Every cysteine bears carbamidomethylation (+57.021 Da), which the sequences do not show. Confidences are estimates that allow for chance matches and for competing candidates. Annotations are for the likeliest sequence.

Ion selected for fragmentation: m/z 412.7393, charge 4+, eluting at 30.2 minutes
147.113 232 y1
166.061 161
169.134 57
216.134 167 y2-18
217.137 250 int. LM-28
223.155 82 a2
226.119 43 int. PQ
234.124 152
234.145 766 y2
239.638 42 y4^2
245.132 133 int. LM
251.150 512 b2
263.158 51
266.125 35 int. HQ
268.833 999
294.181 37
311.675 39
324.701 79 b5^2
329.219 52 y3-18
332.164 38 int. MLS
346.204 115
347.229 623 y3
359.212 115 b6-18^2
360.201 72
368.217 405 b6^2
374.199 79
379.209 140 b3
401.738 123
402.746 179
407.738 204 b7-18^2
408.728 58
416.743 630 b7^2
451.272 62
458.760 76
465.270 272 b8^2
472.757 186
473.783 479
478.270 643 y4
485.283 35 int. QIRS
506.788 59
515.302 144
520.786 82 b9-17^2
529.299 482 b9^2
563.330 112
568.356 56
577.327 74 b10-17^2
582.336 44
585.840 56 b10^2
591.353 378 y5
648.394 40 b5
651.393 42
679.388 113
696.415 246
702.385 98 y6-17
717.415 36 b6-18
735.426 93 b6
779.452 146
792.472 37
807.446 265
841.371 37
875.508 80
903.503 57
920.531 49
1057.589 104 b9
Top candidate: IHQIRSPPQLMLSK (confident, 99%)
Molecular formula: C73H126N22O19S; Calculated mass: 1646.9290 Da; Error: -0.6 ppm; Intensity explained: 61%; Bonds covered: 11 of 13; Precursor neutral mass: 1646.928 Da; Order not fixed by the main ion series: I1-H2, I4-R5

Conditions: The study's record names Homo sapiens and Mus musculus. Sample details: genotype: JMJD5 catalytically dead mutant. Enzymatic digestion was performed using trypsin. Fragment spectra were generated by HCD and measured on Orbitrap Fusion Lumos.